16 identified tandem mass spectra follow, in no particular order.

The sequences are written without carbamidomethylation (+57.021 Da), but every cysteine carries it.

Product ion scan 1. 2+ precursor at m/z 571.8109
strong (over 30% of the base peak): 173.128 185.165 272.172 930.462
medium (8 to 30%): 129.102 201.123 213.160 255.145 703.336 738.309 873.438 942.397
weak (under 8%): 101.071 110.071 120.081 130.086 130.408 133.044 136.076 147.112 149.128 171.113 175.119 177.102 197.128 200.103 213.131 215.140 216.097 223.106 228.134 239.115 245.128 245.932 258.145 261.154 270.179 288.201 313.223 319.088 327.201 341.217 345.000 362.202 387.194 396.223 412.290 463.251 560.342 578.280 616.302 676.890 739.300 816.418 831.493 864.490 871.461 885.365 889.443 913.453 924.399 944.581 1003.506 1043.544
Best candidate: VLGGLSQTDPR
Confidence in the match: 0.99
Assigned peaks: y1 = 175.119, y2 = 272.172, y3 = 387.194, y5 = 616.302, y6 = 703.336, y7 = 816.418, y8 = 873.438, y9 = 930.462, y10 = 1043.544, b2 = 213.160, b3 = 270.179, b4 = 327.201, y2-NH3 = 255.145, a2 = 185.165, LG internal = 171.113, LS-CO internal = 173.128, LS internal = 201.123, SQ internal = 216.097, LGG internal = 228.134, GLS internal = 258.145, LGGL internal = 341.217, imm Q = 101.071

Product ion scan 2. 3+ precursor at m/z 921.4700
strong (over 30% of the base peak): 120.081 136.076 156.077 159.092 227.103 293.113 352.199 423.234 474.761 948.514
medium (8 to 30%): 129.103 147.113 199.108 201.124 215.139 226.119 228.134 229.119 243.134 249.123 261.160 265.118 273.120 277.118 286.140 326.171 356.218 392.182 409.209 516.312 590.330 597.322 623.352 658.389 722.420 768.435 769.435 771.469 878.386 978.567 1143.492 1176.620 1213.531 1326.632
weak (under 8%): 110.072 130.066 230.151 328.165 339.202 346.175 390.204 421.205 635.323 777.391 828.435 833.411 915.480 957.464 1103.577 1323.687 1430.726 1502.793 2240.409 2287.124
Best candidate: DIGYSFTVGGSEILFEVPEVTVAPVH
Confidence in the match: 0.90
Assigned peaks: y1 = 156.077, y3 = 352.199, y4 = 423.234, y6 = 623.352, y7 = 722.420, y9 = 948.514, y9 2+ = 474.761, y11 = 1176.620, y12 = 1323.687, b2 = 229.119, b3 = 286.140, b12 = 1213.531, b13 = 1326.632, a2 = 201.124, PE-CO internal = 199.108, EI-CO internal = 215.139, PE internal = 227.103, EI internal = 243.134, FT internal = 249.123, LF internal = 261.160, FE internal = 277.118, EVP internal = 326.171, EIL internal = 356.218, LFE internal = 390.204, PEVTVA internal = 597.322, imm H = 110.072, imm F = 120.081, imm Y = 136.076

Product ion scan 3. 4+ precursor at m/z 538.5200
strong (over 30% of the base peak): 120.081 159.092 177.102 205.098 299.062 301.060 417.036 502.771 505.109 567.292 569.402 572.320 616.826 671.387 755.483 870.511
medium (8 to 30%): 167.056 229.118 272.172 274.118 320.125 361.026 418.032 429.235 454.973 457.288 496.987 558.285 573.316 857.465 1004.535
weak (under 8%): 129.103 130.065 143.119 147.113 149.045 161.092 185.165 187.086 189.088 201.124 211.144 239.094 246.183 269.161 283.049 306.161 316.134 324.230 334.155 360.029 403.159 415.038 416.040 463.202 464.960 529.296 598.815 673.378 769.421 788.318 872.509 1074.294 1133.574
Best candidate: TSWESASGIVEFWVDGKPR
Confidence in the match: 0.99
Assigned peaks: y2 = 272.172, y4 = 457.288, y5 = 572.320, y6 = 671.387, y7 = 857.465, y7 2+ = 429.235, y8 = 1004.535, y8 2+ = 502.771, y9 = 1133.574, y9 2+ = 567.292, y10 2+ = 616.826, b2 = 189.088, y9-H2O 2+ = 558.285, b8-H2O = 788.318, a2 = 161.092, SWE internal = 403.159, EFW internal = 463.202, imm F = 120.081, imm W = 159.092

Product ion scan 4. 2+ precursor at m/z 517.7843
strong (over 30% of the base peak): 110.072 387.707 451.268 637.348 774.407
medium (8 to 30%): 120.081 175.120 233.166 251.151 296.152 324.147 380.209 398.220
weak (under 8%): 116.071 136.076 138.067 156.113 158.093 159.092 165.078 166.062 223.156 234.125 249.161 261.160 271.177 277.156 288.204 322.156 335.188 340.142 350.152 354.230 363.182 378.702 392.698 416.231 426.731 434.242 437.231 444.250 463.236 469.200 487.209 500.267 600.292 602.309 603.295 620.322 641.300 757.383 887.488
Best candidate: FLHWYLR
Confidence in the match: 0.99
Assigned peaks: y1 = 175.120, y2 = 288.204, y3 = 451.268, y4 = 637.348, y5 = 774.407, y5 2+ = 387.707, y6 = 887.488, y6 2+ = 444.250, b2 = 261.160, b3 = 398.220, y1-NH3 = 158.093, y2-NH3 = 271.177, y3-NH3 = 434.242, y4-NH3 = 620.322, y5-NH3 = 757.383, b3-H2O = 380.209, a2 = 233.166, LH-CO internal = 223.156, YL-CO internal = 249.161, LH internal = 251.151, YL internal = 277.156, HW-CO internal = 296.152, WY-CO internal = 322.156, HW internal = 324.147, WY internal = 350.152, LHW internal = 437.231, WYL internal = 463.236, HWY internal = 487.209, LHWY internal = 600.292, imm H = 110.072, imm F = 120.081, imm Y = 136.076, imm W = 159.092

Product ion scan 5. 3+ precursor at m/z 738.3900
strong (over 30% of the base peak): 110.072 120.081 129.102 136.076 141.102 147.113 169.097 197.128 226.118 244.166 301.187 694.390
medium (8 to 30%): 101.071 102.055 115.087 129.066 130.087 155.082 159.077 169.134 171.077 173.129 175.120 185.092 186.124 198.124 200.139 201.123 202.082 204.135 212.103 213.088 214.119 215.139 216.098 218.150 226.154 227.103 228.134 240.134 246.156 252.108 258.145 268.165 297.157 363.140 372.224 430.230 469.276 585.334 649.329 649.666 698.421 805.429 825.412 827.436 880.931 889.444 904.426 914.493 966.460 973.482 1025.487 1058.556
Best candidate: VPAPAQSQTQFHVQPQPQPK
Confidence in the match: 0.99
Assigned peaks: y1 = 147.113, y2 = 244.166, y3 = 372.224, y4 = 469.276, y6 = 694.390, y14 2+ = 825.412, y15 2+ = 889.444, y17 3+ = 649.329, b2 = 197.128, b3 = 268.165, y1-H2O = 129.102, y1-NH3 = 130.087, y2-H2O = 226.154, y7-NH3 = 805.429, y15-NH3 2+ = 880.931, a2 = 169.134, APA internal = 240.134, PAQ internal = 297.157, imm Q = 101.071, imm H = 110.072, imm F = 120.081, y17 3+ M+1 = 649.666

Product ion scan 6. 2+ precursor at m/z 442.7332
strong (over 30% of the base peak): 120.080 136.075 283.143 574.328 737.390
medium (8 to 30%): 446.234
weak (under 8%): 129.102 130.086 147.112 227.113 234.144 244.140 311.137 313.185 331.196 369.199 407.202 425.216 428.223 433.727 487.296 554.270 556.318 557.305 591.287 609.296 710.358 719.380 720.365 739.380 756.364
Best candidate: FYSRPSK
Confidence in the match: 0.99
Assigned peaks: y1 = 147.112, y2 = 234.144, y3 = 331.196, y4 = 487.296, y5 = 574.328, y6 = 737.390, y6 2+ = 369.199, b2 = 311.137, b4 = 554.270, y1-H2O = 129.102, y1-NH3 = 130.086, y3-H2O = 313.185, y5-H2O = 556.318, y5-NH3 = 557.305, y6-H2O = 719.380, y6-NH3 = 720.365, a2 = 283.143, precursor-H2O 2+ = 433.727, SR internal = 244.140, YSR internal = 407.202, SRPS internal = 428.223, imm F = 120.080, imm Y = 136.075

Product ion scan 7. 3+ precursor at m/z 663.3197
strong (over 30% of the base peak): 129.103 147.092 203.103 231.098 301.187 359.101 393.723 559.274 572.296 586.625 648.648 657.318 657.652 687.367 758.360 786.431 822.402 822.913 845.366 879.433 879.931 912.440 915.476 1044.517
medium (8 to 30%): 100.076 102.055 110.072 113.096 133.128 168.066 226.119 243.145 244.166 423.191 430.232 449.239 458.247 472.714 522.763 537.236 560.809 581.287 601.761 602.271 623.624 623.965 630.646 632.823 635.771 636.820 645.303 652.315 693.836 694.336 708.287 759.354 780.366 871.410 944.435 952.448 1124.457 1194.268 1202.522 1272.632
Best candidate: TENKENEVEEVKEEGPK
Confidence in the match: 0.99
Assigned peaks: y2 = 244.166, y3 = 301.187, y4 = 430.232, y5 = 559.274, y6 = 687.367, y7 = 786.431, y7 2+ = 393.723, y8 = 915.476, y8 2+ = 458.247, y9 = 1044.517, y9 2+ = 522.763, y10 2+ = 572.296, y11 = 1272.632, y11 2+ = 636.820, y12 2+ = 693.836, y13 2+ = 758.360, y14 2+ = 822.402, y15 2+ = 879.433, y15 3+ = 586.625, b2 = 231.098, b5 = 602.271, b7 = 845.366, b7 2+ = 423.191, b8 = 944.435, b8 2+ = 472.714, b9 2+ = 537.236, b10 = 1202.522, b10 2+ = 601.761, y1-H2O = 129.103, y8-H2O 2+ = 449.239, a2 = 203.103, precursor-H2O 3+ = 657.318, precursor-NH3 3+ = 657.652, NK internal = 243.145, imm E = 102.055, y12 2+ M+1 = 694.336, y15 2+ M+1 = 879.931

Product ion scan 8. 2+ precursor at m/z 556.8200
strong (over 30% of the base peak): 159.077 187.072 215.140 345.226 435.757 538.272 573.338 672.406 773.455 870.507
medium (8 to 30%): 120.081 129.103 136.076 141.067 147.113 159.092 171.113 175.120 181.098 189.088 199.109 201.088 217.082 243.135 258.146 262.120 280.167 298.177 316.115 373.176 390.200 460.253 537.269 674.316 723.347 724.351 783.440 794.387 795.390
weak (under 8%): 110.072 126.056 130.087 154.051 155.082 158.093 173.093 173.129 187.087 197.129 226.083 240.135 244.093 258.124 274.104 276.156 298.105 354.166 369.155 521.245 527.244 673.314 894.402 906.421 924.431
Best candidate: LEPTVIDGIR
Confidence in the match: 0.99
Assigned peaks: y1 = 175.120, y3 = 345.226, y4 = 460.253, y5 = 573.338, y6 = 672.406, y7 = 773.455, y8 = 870.507, y8 2+ = 435.757, b2 = 243.135, y1-NH3 = 158.093, a2 = 215.140, GI internal = 171.113, PT-H2O internal = 181.098, PT internal = 199.109, PTV-H2O internal = 280.167, PTV internal = 298.177

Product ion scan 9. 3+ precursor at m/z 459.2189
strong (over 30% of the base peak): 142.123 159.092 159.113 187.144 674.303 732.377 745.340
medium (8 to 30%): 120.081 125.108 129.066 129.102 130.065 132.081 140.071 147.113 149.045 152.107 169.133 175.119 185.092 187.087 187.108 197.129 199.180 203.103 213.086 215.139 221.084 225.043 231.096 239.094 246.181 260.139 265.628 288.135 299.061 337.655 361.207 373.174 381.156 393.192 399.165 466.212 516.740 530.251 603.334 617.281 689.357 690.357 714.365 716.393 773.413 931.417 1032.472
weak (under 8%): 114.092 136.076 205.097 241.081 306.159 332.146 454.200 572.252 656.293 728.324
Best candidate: LTQ(+0.98)TWAGSHSMR
Confidence in the match: 0.95
Assigned peaks: y1 = 175.119, y2 = 306.159, y3 = 393.192, y4 = 530.251, y4 2+ = 265.628, y5 = 617.281, y6 = 674.303, y6 2+ = 337.655, y7 = 745.340, y7 2+ = 373.174, y8 = 931.417, y8 2+ = 466.212, y9 = 1032.472, y9 2+ = 516.740, b2 = 215.139, y6-H2O = 656.293, y10-H2O 2+ = 572.252, b2-H2O = 197.129, a2 = 187.144, AG internal = 129.066, TQ(+0.98)-CO internal = 203.103, TQ(+0.98)-H2O internal = 213.086, TQ(+0.98) internal = 231.096, TW-CO internal = 260.139, TW internal = 288.135, TQ(+0.98)T internal = 332.146, imm W = 159.092

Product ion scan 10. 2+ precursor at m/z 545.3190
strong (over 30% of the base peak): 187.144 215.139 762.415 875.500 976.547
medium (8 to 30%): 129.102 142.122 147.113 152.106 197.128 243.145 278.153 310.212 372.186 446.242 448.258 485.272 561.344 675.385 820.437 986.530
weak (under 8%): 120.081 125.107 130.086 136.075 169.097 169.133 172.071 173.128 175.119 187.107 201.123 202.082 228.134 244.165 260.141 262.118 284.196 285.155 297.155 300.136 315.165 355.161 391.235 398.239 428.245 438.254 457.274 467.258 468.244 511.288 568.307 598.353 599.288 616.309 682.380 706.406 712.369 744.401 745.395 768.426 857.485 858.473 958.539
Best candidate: LTISNIGIMK
Confidence in the match: 0.99
Assigned peaks: y1 = 147.113, y2 = 278.153, y3 = 391.235, y4 = 448.258, y5 = 561.344, y6 = 675.385, y7 = 762.415, y8 = 875.500, y8 2+ = 438.254, y9 = 976.547, b2 = 215.139, y1-H2O = 129.102, y1-NH3 = 130.086, y2-H2O = 260.141, y7-H2O = 744.401, y7-NH3 = 745.395, y8-H2O = 857.485, y8-NH3 = 858.473, y9-H2O = 958.539, b2-H2O = 197.128, b3-H2O = 310.212, b5-H2O = 511.288, b7-NH3 = 682.380, a2 = 187.144, IS-CO internal = 173.128, IS internal = 201.123, SN internal = 202.082, NI internal = 228.134, IGI internal = 284.196, NIG internal = 285.155, ISN-H2O internal = 297.155, ISN internal = 315.165, SNIG internal = 372.186, NIGI internal = 398.239

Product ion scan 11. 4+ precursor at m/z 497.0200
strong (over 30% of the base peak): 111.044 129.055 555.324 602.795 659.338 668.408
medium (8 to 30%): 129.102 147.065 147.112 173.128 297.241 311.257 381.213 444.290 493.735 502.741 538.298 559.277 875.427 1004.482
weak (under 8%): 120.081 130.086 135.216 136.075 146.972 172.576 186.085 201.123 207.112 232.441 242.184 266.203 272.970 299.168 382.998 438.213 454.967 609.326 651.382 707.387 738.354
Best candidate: KLQGQLLSIEHEVEAYK
Confidence in the match: 0.99
Assigned peaks: y1 = 147.112, y3 = 381.213, y5 = 609.326, y6 = 738.354, y7 = 875.427, y7 2+ = 438.213, y8 = 1004.482, y8 2+ = 502.741, y9 2+ = 559.277, y10 2+ = 602.795, y11 2+ = 659.338, b2 = 242.184, b5 = 555.324, b6 = 668.408, y1-H2O = 129.102, y1-NH3 = 130.086, y8-H2O 2+ = 493.735, b5-NH3 = 538.298, b6-NH3 = 651.382, LS-CO internal = 173.128, QG internal = 186.085, LS internal = 201.123, imm Y = 136.075

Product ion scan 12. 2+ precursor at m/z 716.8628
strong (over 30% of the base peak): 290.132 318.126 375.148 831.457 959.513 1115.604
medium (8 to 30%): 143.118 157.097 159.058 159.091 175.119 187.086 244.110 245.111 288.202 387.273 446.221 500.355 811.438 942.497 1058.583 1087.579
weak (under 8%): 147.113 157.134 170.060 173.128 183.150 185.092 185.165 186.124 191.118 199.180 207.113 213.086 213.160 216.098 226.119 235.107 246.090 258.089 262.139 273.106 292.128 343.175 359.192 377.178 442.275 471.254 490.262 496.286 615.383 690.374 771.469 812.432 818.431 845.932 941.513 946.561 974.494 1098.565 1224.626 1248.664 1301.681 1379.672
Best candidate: MWGVQDTDLVLR
Confidence in the match: 0.99
Assigned peaks: y1 = 175.119, y2 = 288.202, y3 = 387.273, y4 = 500.355, y5 = 615.383, y7 = 831.457, y8 = 959.513, y9 = 1058.583, y10 = 1115.604, y11 = 1301.681, b2 = 318.126, b3 = 375.148, y8-H2O 2+ = 471.254, a2 = 290.132, GV internal = 157.097, LV-CO internal = 185.165, LV internal = 213.160, WG internal = 244.110, WGV internal = 343.175, imm W = 159.091

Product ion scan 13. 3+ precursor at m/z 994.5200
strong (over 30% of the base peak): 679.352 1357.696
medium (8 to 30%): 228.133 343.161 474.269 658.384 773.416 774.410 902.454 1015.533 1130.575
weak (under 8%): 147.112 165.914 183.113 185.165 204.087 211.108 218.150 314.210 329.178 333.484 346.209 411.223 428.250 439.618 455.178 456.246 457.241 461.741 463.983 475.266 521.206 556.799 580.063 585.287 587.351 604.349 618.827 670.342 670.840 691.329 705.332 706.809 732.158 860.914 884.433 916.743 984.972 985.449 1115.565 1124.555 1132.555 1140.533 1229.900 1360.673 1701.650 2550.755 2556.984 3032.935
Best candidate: (+42.01)-EQRGENALKDAKNKLNDLEDALQQAK
Confidence in the match: 0.90
Assigned peaks: y1 = 147.112, y2 = 218.150, y3 = 346.209, y4 = 474.269, y5 = 587.351, y6 = 658.384, y7 = 773.416, y8 = 902.454, y9 = 1015.533, y10 = 1130.575, y12 = 1357.696, y12 2+ = 679.352, y3-NH3 = 329.178, y4-NH3 = 457.241, y12-H2O 2+ = 670.342, y12-NH3 2+ = 670.840, LN internal = 228.133, LND internal = 343.161, ALKD internal = 428.250, LNDL internal = 456.246

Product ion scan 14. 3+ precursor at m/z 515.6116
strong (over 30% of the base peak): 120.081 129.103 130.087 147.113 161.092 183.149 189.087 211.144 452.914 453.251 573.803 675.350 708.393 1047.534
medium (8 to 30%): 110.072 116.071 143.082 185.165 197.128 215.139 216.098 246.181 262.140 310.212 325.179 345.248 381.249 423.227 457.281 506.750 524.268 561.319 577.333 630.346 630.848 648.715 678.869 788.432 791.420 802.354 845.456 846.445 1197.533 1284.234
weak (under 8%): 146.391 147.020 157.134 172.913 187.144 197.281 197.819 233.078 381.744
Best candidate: TSPLVAMHFTDVVK
Confidence in the match: 0.99
Assigned peaks: y1 = 147.113, y2 = 246.181, y3 = 345.248, y5 = 561.319, y6 = 708.393, y7 = 845.456, y7 2+ = 423.227, y9 = 1047.534, y9 2+ = 524.268, y10 2+ = 573.803, y11 2+ = 630.346, y12 2+ = 678.869, y12 3+ = 452.914, b2 = 189.087, y1-H2O = 129.103, y1-NH3 = 130.087, a2 = 161.092, PL-CO internal = 183.149, PL internal = 211.144, PLV internal = 310.212, PLVA internal = 381.249, imm H = 110.072, imm F = 120.081, y11 2+ M+1 = 630.848

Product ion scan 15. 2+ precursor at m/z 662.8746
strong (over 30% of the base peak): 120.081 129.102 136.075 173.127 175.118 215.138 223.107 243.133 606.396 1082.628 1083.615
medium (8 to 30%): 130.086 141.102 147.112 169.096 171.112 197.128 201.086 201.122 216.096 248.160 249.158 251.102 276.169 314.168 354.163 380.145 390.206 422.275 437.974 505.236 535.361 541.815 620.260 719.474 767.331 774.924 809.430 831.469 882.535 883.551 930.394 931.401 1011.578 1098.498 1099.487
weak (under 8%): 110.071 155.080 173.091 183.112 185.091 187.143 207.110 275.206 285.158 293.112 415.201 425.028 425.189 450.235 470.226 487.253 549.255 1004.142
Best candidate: LEAEYLAIFKK
Confidence in the match: 0.99
Assigned peaks: y1 = 147.112, y2 = 275.206, y3 = 422.275, y4 = 535.361, y5 = 606.396, y6 = 719.474, y7 = 882.535, y8 = 1011.578, y9 = 1082.628, y9 2+ = 541.815, b2 = 243.133, b3 = 314.168, y1-H2O = 129.102, y1-NH3 = 130.086, a2 = 215.138, EA-CO internal = 173.091, EA internal = 201.086, FK internal = 276.169, EY internal = 293.112, imm F = 120.081, imm Y = 136.075

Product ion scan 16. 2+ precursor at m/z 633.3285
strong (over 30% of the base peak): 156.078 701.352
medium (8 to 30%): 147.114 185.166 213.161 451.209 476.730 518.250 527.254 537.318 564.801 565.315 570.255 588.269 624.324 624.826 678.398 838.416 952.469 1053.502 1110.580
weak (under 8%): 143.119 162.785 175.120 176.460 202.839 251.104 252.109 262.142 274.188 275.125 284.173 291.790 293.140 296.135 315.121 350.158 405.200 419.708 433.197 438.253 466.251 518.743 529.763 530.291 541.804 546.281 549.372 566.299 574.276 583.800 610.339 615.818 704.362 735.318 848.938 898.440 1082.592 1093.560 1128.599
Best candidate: VLTNHIHTGHH
Confidence in the match: 0.99
Assigned peaks: y1 = 156.078, y2 = 293.140, y3 = 350.158, y4 = 451.209, y5 = 588.269, y6 = 701.352, y7 = 838.416, y7 2+ = 419.708, y8 = 952.469, y8 2+ = 476.730, y9 = 1053.502, y9 2+ = 527.254, y10 2+ = 583.800, b2 = 213.161, b5 = 565.315, b6 = 678.398, b10 = 1110.580, y2-H2O = 275.125, y4-H2O = 433.197, y5-H2O = 570.255, y9-H2O 2+ = 518.250, y9-NH3 2+ = 518.743, b10-NH3 = 1093.560, a2 = 185.166, a5 = 537.318, a10 = 1082.592, precursor-H2O 2+ = 624.324, precursor-NH3 2+ = 624.826, NH internal = 252.109, HTG internal = 296.135

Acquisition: The sample was prepared from Homo sapiens. Fragmented using HCD.